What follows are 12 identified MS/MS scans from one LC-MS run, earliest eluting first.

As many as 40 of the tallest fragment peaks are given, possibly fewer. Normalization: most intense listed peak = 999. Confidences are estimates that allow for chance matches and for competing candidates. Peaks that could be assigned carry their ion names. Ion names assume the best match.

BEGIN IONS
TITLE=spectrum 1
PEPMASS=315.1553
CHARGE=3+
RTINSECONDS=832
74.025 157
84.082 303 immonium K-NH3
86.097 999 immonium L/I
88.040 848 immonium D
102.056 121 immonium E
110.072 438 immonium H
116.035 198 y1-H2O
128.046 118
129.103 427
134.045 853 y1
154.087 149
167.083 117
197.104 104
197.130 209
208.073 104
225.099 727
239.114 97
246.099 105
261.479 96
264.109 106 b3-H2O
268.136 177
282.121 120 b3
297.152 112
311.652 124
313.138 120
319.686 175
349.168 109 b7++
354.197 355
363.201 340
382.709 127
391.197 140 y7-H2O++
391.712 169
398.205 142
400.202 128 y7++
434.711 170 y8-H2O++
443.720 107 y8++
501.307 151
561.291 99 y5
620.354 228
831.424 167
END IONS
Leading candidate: GSHTGKELD
Probability: 0.99
Mods: none | Calculated monoisotopic mass: 942.4407 Da | Mass error: +3.6 ppm | Cleavages seen: 6 of 8

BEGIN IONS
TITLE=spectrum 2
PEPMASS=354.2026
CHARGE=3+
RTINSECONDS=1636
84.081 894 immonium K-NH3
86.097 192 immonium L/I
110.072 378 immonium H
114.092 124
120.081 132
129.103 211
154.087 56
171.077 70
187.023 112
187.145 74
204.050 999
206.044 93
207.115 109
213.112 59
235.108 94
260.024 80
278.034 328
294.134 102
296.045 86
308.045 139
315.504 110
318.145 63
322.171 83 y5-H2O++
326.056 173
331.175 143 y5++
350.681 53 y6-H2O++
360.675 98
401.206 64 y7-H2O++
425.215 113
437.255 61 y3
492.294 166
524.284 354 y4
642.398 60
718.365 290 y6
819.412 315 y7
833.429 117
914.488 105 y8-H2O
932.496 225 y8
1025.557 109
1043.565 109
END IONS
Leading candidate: KLTGHSYRV
Probability: 0.99
Mods: none | Calculated monoisotopic mass: 1059.5825 Da | Mass error: +3.2 ppm | Cleavages seen: 6 of 8

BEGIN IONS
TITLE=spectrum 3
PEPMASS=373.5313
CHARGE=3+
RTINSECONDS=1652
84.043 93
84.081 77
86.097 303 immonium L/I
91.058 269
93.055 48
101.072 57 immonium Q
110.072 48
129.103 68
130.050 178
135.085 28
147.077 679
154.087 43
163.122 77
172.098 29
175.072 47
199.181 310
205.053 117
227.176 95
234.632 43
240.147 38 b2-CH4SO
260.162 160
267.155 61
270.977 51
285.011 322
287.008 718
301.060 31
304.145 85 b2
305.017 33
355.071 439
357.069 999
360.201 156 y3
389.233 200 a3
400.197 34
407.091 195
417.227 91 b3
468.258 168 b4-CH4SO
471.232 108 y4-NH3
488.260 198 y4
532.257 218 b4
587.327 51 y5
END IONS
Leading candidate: RM(ox)IDVQNRA
Probability: 0.99
Mods: oxidation on M2 | Calculated monoisotopic mass: 1117.5662 Da | Mass error: +5.2 ppm | Cleavages seen: 5 of 8

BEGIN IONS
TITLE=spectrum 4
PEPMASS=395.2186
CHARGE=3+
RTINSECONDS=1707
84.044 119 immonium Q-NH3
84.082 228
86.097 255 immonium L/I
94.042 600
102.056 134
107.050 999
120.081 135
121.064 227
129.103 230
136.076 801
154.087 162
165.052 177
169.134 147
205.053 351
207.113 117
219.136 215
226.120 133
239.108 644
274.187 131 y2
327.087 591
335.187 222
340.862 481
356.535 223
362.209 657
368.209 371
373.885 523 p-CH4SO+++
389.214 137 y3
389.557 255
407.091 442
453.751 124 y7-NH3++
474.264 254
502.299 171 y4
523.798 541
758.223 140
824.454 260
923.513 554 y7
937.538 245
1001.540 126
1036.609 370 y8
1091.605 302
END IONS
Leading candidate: M(ox)LQRHIDRV
Probability: 0.90
Mods: oxidation on M1 | Calculated monoisotopic mass: 1182.6292 Da | Mass error: +4.1 ppm | Cleavages seen: 5 of 8

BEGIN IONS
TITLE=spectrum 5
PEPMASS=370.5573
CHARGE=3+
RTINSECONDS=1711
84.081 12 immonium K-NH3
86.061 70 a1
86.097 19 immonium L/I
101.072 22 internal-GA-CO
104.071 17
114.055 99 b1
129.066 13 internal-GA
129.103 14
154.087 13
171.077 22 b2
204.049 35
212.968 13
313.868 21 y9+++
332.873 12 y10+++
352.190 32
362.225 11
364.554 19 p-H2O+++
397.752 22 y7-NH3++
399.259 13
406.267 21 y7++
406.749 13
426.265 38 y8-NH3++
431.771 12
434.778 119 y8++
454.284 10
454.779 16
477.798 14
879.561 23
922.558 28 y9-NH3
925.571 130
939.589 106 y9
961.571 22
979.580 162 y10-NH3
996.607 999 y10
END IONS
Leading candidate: (ac)-AGAGPKRRALA
Probability: 0.90
Mods: acetylation on the N-terminus | Calculated monoisotopic mass: 1108.6465 Da | Mass error: +3.2 ppm | Cleavages seen: 4 of 10

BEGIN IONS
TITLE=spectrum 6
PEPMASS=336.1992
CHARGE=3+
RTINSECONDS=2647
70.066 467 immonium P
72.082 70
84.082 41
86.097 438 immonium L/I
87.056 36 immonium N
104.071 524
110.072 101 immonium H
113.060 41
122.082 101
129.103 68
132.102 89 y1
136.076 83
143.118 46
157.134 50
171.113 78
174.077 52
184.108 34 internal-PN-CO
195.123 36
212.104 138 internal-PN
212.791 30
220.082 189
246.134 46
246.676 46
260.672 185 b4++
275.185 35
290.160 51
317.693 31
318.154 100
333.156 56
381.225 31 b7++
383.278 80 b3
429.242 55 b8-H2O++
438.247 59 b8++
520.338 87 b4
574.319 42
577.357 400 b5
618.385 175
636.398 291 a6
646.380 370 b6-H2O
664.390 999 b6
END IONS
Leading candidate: RLLHGSPNL
Probability: 0.99
Mods: none | Calculated monoisotopic mass: 1005.5720 Da | Mass error: +3.8 ppm | Cleavages seen: 6 of 8

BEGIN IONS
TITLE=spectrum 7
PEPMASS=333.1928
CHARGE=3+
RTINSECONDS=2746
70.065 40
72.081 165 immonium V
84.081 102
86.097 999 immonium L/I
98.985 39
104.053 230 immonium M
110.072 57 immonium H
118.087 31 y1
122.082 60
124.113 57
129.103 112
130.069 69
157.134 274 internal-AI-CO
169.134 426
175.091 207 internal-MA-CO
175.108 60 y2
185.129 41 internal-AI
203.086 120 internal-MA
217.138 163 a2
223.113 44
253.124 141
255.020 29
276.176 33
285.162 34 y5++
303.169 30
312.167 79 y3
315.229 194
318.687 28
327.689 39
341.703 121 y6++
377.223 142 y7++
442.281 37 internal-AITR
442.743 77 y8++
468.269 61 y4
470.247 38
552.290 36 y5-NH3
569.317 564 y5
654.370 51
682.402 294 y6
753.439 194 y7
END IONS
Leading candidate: LMAITRHGV
Probability: 0.99
Mods: none | Calculated monoisotopic mass: 996.5539 Da | Mass error: +2.7 ppm | Cleavages seen: 8 of 8

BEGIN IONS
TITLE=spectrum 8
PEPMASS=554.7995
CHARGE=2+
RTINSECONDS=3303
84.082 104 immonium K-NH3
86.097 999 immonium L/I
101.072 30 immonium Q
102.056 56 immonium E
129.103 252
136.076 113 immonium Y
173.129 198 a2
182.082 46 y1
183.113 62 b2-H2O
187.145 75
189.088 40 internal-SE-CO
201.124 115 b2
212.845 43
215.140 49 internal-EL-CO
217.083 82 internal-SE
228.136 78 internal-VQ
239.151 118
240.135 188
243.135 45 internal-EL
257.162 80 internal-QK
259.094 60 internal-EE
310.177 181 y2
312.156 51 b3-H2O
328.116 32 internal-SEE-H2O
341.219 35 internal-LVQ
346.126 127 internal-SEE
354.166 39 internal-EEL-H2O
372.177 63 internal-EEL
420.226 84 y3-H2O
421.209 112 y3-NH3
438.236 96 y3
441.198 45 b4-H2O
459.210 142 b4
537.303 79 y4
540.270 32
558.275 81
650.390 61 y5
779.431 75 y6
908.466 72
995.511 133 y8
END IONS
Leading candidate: ISEELVQKY
Probability: 0.99
Mods: none | Calculated monoisotopic mass: 1107.5812 Da | Mass error: +2.9 ppm | Cleavages seen: 8 of 8

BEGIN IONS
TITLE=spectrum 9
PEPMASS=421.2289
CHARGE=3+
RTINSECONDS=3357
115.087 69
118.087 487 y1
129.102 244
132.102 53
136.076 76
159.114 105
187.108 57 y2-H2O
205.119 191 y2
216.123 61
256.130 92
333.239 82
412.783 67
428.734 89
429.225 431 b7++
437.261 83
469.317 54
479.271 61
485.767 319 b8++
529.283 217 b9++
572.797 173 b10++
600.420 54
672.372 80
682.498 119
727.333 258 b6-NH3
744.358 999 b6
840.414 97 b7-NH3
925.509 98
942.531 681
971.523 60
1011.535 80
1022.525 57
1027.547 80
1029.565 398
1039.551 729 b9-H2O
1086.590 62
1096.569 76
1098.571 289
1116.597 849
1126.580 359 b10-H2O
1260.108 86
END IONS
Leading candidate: RMANRDLLSSV
Probability: 0.99
Mods: none | Calculated monoisotopic mass: 1260.6609 Da | Mass error: +3.2 ppm | Cleavages seen: 5 of 10

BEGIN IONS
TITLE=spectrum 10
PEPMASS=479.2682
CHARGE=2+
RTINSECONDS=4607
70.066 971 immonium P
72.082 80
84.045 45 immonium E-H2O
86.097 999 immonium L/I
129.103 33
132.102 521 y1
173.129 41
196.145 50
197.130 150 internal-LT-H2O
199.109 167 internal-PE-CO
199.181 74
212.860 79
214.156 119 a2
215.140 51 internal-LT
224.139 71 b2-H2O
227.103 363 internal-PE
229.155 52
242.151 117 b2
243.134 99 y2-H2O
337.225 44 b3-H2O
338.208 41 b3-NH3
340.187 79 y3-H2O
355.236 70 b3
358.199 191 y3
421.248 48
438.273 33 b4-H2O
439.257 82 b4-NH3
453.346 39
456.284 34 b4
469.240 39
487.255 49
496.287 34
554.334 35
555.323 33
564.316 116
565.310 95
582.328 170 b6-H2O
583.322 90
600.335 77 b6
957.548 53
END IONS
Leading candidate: QLLTGSPEL
Probability: 0.99
Mods: none | Calculated monoisotopic mass: 956.5179 Da | Mass error: +4.2 ppm | Cleavages seen: 5 of 8

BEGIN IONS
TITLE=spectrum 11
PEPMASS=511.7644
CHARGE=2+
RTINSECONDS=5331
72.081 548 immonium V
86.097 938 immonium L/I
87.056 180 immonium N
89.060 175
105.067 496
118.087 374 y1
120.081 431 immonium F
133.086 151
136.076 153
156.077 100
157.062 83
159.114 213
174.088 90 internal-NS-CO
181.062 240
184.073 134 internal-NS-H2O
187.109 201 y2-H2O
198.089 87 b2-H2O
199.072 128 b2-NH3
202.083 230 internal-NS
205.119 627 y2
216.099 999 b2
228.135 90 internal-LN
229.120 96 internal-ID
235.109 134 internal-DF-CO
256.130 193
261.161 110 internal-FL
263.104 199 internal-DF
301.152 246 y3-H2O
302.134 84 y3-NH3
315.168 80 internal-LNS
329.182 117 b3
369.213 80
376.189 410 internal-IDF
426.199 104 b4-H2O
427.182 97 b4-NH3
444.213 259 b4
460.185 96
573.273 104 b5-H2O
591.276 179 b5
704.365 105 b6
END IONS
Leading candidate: SQIDFLNSV
Probability: 0.99
Mods: none | Calculated monoisotopic mass: 1021.5080 Da | Mass error: +6.1 ppm | Cleavages seen: 7 of 8

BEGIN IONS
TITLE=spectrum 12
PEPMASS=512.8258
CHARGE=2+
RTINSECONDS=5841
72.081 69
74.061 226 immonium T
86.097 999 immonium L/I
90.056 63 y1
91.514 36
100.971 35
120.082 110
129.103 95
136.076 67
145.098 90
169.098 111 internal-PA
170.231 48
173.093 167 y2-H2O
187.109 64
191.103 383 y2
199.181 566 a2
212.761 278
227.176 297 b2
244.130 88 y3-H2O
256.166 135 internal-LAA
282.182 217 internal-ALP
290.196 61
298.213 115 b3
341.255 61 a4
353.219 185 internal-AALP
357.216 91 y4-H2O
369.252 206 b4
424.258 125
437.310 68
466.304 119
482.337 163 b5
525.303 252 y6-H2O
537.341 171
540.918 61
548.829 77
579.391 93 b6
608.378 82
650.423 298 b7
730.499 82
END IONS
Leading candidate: LLAALPALATA
Probability: 0.99
Mods: none | Calculated monoisotopic mass: 1023.6328 Da | Mass error: +4.1 ppm | Cleavages seen: 8 of 10

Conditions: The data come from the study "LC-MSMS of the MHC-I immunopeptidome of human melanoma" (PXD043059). The sample was obtained from Homo sapiens. Peptides analyzed as is, no protease digest. Tandem mass spectra were obtained on orbitrap.